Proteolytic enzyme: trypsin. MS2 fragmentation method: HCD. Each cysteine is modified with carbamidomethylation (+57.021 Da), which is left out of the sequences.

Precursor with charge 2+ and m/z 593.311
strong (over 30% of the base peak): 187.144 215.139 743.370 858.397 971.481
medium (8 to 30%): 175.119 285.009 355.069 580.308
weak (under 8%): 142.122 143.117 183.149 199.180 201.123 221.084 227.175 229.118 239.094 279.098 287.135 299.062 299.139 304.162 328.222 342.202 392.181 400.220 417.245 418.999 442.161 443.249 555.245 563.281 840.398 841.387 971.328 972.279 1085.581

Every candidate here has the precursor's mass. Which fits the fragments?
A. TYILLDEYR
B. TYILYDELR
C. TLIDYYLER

Which one? C, TLIDYYLER. b and y ions that find a matching peak: 1 for A, 2 for B and 10 for C.

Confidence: near certain, 99%
Fragment matches: 175.119 y1 | 187.144 a2 | 199.180 int(LI-CO) | 201.123 int(ID-CO) | 215.139 b2 | 227.175 int(LI) | 229.118 int(ID) | 279.098 int(DY) | 287.135 y2-NH3 | 304.162 y2 | 328.222 b3 | 342.202 int(LID) | 392.181 int(IDY) | 400.220 y3-NH3 | 417.245 y3 | 442.161 int(DYY) | 443.249 b4 | 555.245 int(IDYY) | 563.281 y4-NH3 | 580.308 y4 | 743.370 y5 | 858.397 y6 | 971.481 y7